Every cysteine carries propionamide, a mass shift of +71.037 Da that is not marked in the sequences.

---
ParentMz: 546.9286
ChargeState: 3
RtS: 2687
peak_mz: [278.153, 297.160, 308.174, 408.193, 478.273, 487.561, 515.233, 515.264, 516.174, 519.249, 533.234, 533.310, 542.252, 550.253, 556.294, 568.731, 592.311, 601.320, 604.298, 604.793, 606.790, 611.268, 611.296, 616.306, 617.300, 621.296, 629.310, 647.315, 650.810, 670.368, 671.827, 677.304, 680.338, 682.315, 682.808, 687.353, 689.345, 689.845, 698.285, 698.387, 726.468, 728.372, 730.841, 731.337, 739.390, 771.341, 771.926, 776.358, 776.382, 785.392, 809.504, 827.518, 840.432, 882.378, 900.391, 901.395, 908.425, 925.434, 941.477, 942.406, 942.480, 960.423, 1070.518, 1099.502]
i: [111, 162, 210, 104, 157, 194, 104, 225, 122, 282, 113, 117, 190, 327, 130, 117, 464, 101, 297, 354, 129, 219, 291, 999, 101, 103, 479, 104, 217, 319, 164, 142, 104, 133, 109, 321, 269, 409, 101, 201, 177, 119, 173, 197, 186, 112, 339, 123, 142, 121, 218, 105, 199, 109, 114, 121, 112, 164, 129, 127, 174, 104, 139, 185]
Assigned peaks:
* 278.15 = y2 +MK
* 478.27 = y4 +SI
* 592.31 = y5 +N
* 739.39 = y6 +F
* 840.43 = y7 +T
* 941.48 = y8 +T
* 1070.52 = y9 +E
* 604.30 = y10^2+ +H
* 689.35 = y12^2+ +GI
* 776.36 = y13^2+ +C
* 698.29 = b6
* 900.39 = b8 +TT
* 680.34 = y12-18^2+
* 882.38 = b8-18
* 515.23 = b9-18^2+
* 308.17 = internal GIH
* 689.85 = y12^2+ isotope
* 901.40 = b8 isotope
Top hit: SCGIHETTFNSIMK - almost certain
Modified residues: only the fixed ones | Molecular formula: C69H111N19O23S2 | Theoretical neutral mass: 1637.7542 Da | Mass error: +6.0 ppm | Intensity explained: 27% | Observed mass: 1637.764 Da | Peptide ends: one end was not made by the enzyme

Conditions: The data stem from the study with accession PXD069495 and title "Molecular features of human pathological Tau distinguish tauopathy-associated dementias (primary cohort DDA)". Biological source: Homo sapiens. The sample: material: cerebral cortex; clinical group: Alzheimer disease; extract: sarkosyl-insoluble fraction. The proteins had been digested by trypsin. Instrument: timsTOF Pro.